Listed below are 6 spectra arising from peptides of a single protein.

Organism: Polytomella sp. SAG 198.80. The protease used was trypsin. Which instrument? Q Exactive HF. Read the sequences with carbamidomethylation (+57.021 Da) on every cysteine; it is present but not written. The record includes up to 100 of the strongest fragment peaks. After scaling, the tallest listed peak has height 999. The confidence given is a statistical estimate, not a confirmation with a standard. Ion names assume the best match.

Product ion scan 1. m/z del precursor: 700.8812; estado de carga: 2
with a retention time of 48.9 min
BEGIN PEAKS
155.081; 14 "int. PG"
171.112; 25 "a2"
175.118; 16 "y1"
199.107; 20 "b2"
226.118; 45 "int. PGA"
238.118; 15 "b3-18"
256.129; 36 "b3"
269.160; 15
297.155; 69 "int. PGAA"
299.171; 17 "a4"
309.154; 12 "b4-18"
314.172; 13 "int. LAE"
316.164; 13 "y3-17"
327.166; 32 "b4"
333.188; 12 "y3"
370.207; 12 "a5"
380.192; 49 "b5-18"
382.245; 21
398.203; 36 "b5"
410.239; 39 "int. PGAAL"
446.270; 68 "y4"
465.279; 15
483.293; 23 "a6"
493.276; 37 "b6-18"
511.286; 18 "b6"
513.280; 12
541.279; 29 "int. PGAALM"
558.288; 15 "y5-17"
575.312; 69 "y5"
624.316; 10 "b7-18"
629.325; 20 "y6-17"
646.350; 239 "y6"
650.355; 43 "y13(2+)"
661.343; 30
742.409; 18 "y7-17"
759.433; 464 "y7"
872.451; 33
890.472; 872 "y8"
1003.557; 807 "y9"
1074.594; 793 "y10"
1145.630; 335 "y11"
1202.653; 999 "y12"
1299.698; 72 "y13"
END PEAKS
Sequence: TPGAALMLAELASR
Match confidence: near certain

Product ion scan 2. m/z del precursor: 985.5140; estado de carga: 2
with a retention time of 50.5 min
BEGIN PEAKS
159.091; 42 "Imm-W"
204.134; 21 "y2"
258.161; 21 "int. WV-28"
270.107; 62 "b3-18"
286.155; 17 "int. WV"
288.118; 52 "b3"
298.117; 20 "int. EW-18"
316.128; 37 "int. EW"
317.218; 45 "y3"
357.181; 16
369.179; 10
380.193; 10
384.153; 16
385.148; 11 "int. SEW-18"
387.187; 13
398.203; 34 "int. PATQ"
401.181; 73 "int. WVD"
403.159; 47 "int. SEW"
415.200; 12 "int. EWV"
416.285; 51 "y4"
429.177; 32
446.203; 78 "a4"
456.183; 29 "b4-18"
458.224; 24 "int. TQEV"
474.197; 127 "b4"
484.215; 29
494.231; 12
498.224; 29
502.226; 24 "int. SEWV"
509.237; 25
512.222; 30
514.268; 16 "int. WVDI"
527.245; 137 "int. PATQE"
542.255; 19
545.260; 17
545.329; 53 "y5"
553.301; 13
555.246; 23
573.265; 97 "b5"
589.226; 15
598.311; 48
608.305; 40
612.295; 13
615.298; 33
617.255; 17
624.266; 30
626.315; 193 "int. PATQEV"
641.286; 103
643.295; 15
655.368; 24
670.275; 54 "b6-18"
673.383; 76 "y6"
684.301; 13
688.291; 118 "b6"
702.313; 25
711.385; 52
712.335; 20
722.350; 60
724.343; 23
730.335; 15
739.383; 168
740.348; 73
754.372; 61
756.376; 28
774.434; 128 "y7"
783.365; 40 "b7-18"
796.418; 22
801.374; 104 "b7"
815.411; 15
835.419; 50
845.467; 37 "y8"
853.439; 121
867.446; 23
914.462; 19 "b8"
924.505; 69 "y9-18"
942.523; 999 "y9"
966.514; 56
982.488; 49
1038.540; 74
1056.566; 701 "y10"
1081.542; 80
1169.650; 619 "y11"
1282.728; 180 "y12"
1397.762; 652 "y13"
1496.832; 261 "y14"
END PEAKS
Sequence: ASEWVDIINPATQEVLGK
Match confidence: near certain

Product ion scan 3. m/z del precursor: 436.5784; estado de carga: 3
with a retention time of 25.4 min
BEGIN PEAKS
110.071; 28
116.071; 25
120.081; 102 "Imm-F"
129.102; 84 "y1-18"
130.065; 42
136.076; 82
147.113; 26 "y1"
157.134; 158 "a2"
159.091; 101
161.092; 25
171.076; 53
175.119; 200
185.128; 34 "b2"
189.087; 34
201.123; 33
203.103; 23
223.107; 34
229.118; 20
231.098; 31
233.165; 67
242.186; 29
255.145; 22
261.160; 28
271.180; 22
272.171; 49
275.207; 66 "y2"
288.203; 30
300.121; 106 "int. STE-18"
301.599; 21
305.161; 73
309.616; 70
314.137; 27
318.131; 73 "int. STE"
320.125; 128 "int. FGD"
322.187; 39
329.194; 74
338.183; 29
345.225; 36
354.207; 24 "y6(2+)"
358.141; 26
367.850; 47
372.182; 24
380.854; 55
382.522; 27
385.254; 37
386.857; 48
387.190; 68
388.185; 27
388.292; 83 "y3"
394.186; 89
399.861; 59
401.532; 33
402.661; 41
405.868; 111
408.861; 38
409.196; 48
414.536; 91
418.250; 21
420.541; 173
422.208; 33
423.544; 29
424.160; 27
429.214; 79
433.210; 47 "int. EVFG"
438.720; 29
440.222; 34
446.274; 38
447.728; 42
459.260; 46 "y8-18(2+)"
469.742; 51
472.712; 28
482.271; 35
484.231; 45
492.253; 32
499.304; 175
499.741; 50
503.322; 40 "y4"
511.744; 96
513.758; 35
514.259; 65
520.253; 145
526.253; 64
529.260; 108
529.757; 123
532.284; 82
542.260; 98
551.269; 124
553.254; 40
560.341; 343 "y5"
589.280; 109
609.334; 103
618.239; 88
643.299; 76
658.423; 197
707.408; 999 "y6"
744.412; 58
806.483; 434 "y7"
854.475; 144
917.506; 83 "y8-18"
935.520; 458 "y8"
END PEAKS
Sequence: ALSTEVFGDLKK
Match confidence: near certain

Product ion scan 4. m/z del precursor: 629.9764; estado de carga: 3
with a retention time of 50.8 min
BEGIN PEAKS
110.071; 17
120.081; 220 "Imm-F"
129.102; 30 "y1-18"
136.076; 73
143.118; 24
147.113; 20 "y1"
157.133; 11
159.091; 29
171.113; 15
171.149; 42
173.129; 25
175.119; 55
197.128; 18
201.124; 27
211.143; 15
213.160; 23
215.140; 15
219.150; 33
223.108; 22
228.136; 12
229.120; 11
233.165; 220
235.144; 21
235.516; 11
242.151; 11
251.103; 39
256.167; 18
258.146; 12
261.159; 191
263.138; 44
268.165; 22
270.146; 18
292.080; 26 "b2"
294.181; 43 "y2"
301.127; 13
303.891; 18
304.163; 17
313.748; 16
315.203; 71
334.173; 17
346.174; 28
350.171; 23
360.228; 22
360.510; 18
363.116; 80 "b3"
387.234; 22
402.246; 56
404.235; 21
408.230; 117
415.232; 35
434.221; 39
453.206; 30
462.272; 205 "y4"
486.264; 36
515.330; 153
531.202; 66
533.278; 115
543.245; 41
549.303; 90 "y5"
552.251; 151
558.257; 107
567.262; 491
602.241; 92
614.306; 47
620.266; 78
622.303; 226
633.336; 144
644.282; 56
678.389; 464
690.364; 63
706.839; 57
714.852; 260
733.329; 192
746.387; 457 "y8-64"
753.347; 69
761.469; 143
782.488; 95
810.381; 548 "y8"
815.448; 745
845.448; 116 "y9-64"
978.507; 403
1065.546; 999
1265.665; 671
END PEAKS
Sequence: CMAISVAVFVGGM(ox)SPAFK
Match confidence: near certain
Probably mixed in: FLVVYSLSYHYLGGLR (3+, m/z 629.68): 175.119 y1; 261.159 b2; 360.228 b3; 402.246 y4; 515.330 y5; 678.389 y6; 815.448 y7; 1065.546 y9; 1265.665 y11

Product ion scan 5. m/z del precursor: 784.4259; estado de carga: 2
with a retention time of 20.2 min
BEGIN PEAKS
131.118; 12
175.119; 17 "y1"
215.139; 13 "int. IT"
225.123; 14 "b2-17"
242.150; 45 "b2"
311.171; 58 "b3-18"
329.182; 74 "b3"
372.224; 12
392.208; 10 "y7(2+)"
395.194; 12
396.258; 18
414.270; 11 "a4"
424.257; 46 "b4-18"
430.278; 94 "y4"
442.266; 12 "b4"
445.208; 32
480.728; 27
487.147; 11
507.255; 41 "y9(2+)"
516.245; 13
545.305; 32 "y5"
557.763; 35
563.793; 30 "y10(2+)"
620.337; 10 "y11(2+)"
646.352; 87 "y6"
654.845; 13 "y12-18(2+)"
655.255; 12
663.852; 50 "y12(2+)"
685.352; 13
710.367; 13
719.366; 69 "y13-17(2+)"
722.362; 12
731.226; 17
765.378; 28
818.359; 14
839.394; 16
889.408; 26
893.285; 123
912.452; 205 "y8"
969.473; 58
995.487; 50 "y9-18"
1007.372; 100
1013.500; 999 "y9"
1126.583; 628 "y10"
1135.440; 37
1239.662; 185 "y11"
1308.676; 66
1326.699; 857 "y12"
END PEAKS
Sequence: LQSLITEHTDAIAR
Match confidence: near certain

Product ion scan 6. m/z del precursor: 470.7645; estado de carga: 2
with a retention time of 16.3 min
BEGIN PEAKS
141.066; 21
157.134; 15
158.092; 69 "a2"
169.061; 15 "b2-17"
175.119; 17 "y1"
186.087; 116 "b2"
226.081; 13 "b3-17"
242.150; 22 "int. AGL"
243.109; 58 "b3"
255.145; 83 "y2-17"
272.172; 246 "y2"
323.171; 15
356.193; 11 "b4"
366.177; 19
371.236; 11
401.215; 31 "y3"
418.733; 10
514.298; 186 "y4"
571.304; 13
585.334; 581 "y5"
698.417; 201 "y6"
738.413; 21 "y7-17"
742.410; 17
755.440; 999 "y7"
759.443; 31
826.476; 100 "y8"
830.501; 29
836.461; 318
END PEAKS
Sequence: NAGLALEPR
Match confidence: near certain

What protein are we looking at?
methylmalonate-semialdehyde dehydrogenase (CoA acylating) (PPAR00522_LOCUS416, A0A7S0UIT6, Polytomella parva).

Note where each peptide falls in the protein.
ALSTEVFGDLKK (27-38), ASEWVDIINPATQEVLGK (55-72), LQSLITEHTDAIAR (110-123), TPGAALMLAELASR (216-229), CMAISVAVFVGGMSPAFK (326-343), NAGLALEPR (397-405).

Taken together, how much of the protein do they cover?
covered=85; length=574 residues; coverage=15%